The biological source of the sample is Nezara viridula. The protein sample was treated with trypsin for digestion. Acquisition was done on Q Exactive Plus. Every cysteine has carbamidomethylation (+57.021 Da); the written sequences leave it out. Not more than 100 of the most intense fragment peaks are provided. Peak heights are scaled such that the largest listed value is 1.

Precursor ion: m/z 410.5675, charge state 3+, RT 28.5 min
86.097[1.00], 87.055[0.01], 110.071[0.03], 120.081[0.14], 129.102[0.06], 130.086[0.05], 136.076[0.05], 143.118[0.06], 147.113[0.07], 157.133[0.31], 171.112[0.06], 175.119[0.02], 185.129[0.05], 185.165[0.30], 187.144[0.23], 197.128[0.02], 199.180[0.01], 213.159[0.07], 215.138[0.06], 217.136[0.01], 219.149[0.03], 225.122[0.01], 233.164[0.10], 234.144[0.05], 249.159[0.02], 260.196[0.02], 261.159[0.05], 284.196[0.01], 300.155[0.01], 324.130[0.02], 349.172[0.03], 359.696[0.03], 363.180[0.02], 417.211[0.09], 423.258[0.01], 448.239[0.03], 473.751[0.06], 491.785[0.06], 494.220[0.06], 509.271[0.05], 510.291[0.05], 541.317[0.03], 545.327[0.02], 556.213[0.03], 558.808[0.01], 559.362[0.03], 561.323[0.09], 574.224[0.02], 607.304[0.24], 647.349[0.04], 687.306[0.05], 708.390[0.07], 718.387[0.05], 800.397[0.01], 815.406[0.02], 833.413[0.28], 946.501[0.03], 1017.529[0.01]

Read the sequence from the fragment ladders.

The neutral mass of the precursor (m/z 410.5675, 3+) is 1228.681 Da.

y ions read from the C-terminal end; the starting point is water plus a proton (19.018):
y1 147.113: +128.095 = K
y2 260.196: +113.083 = L/I
y3 423.258: +163.062 = Y
y4 510.291: +87.033 = S
y5 647.349: +137.058 = H
y6 718.387: +71.038 = A
y7 833.413: +115.026 = a gap consistent with D
y8 946.501: +113.088 = L/I
y9 1017.529: +71.028 = A
Remaining mass between the last y ion and MH+: 212.16 = a gap, perhaps L/I + V

b-ion series, N-terminus onward, starting at 1.007 (a proton):
b2 213.159: +212.152 = a gap, perhaps L/I + V
b3 284.196: +71.037 = A

What the steps support is <gap 212.152>AL<gap 115.026>AHSYLK; they leave the rest open. Each L may be isoleucine.

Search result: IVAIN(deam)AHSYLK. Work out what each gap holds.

- IV: calculated 212.152, observed 212.152
- N(deam): calculated 115.027, observed 115.026
The peptide's calculated mass is 1228.682 Da.

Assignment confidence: very strong, 99%
Peaks accounted for: 147.113 = y1, 260.196 = y2, 423.258 = y3, 510.291 = y4, 647.349 = y5, 718.387 = y6, 359.696 = y6^2+, 833.413 = y7, 417.211 = y7^2+, 946.501 = y8, 473.751 = y8^2+, 1017.529 = y9, 509.271 = y9^2+, 558.808 = y10^2+, 213.159 = b2, 284.196 = b3, 129.102 = y1-H2O, 130.086 = y1-NH3, 815.406 = y7-H2O, 185.165 = a2, 143.118 = int VA-CO, 157.133 = int AI-CO, 171.112 = int VA, 185.129 = int AI, 300.155 = int AIN(deam), 324.130 = int N(deam)AH, 86.097 = immonium L/I, 110.071 = immonium H, 136.076 = immonium Y